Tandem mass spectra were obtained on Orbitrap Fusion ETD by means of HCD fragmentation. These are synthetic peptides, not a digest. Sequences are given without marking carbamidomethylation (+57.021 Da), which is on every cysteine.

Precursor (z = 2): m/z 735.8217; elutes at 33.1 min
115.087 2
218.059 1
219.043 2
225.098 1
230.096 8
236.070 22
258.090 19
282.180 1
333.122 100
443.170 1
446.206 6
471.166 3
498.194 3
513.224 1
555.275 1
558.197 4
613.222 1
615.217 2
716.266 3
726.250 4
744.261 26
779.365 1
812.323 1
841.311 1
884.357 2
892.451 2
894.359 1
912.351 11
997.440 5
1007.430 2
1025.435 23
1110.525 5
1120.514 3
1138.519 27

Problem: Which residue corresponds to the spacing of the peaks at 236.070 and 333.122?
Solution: A difference of 97.052 is observed; it matches proline (P), residue mass 97.053.

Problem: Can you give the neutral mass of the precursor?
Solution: That works out to 1469.629 Da: (m/z − 1.00728) × 2.

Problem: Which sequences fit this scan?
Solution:
1. MDSHSGEPALLPCG	high

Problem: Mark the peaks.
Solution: 333.122 [y3+], 1138.519 [b11+], 744.261 [b7+], 1025.435 [b10+], 236.070 [y2+], 258.090 [internal PC], 912.351 [b9+], 230.096 [internal PC-CO], 446.206 [y4+], 997.440 [a10+], 1110.525 [a11+], 558.197 [b5+], 726.250 [b7-H2O+], 1120.514 [b11-H2O+], 471.166 [b4+], 716.266 [a7+], 1007.430 [b10-H2O+], 615.217 [b6+], 884.357 [a9+], 443.170 [a4+], 841.311 [b8+], 513.224 [b10++], 282.180 [internal PAL], 218.059 [y2-H2O+], 225.098 [internal SH]